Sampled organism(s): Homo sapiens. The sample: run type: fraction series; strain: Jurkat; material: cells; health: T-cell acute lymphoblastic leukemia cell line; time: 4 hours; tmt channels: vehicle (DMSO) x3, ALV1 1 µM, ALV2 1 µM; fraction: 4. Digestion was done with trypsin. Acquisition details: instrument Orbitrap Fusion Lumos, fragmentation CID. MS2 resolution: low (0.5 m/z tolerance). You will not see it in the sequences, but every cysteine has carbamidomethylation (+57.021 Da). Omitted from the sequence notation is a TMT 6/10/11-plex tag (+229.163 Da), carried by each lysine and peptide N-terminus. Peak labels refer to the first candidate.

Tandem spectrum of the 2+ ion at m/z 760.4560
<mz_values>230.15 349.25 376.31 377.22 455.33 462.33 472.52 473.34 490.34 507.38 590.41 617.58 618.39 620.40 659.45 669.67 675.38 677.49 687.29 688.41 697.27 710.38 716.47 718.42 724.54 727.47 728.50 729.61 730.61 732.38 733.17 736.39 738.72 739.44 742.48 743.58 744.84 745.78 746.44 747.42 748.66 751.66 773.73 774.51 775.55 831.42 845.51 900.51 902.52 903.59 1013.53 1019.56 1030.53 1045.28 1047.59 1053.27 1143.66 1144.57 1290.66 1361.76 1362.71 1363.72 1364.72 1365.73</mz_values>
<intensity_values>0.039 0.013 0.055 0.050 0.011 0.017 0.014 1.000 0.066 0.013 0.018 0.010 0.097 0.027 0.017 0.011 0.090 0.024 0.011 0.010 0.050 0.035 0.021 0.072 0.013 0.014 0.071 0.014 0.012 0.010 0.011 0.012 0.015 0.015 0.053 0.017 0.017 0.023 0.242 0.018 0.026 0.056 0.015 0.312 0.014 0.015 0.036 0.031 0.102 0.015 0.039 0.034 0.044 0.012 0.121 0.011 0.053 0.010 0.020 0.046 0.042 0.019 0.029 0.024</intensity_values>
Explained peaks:
473.34 → y2
774.51 → y5
746.44 → b5
1047.59 → b8
902.52 → y7
618.39 → b3
675.38 → b4
718.42 → a5
728.50 → b5-18
490.34 → b2
751.66 → prec-18(2+)
376.31 → y1
1143.66 → y9
377.22 → b1
1013.53 → y8-17
845.51 → y6
1019.56 → a8
900.51 → b7
620.40 → y3
677.49 → y4
747.42 → b5 13C
903.59 → y7 13C
729.61 → b5-18 13C
775.55 → y5 13C
Best hit: FLQGAPGFPK
Posterior probability: 99%
PTMs: only the fixed ones
Molecular formula: C68[13C]8H116N14[15N]2O16
Mass error: +0.7 ppm
Explained intensity: 76%
Backbone bonds with an ion: 9 of 9
Protein: Cytochrome c oxidase assembly factor 7 (COA7, Q96BR5)
Protein positions: 157-166
Neutral mass: 1518.897 Da
Specificity: one end was not made by the enzyme
Stretches of unproven order: none